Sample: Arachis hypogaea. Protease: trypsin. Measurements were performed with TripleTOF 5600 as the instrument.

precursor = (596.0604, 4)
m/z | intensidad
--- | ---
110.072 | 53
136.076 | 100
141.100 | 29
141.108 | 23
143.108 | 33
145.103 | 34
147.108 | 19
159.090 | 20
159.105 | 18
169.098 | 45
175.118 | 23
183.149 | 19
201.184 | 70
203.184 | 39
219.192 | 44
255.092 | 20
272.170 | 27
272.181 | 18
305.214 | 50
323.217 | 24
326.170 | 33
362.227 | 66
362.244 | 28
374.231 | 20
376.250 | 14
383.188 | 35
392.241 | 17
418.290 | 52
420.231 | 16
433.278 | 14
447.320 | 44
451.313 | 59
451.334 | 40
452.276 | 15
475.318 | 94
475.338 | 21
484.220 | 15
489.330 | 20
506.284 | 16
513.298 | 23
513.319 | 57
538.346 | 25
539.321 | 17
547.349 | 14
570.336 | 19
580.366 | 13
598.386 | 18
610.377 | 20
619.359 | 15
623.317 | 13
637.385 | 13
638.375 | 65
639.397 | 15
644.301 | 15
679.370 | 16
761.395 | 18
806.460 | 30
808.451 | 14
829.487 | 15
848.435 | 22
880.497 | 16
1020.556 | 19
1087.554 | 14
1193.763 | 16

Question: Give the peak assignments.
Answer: y(1) +R = 175.118 | y(2) +P = 272.170 | y(4) +LQ = 513.319 | y(6) +TM(+15.99) = 761.395 | y(7) +S = 848.435 | b(1) +(+304.21)-G = 362.227 | b(2) +I = 475.318 | b(3) +Y = 638.375 | b(5) +PA = 806.460 | b(7) +VD = 1020.556 | a(2) = 447.320 | a(3) = 610.377 | DPL internal = 326.170 | PAVD internal = 383.188 | imm(Y) = 136.076 | tag ion = 305.214

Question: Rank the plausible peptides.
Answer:
* (+304.21)-GIYPAVDPLDSTSTM(+15.99)LQPR: 0.99

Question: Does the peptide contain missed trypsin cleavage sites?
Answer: No.

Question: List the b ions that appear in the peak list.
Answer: b1, b2, b3, b5 and b7.

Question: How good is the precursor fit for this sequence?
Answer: -5.3 ppm, based on a calculated m/z of 596.0636.

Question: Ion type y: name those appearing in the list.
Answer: y1, y2, y4, y6 and y7.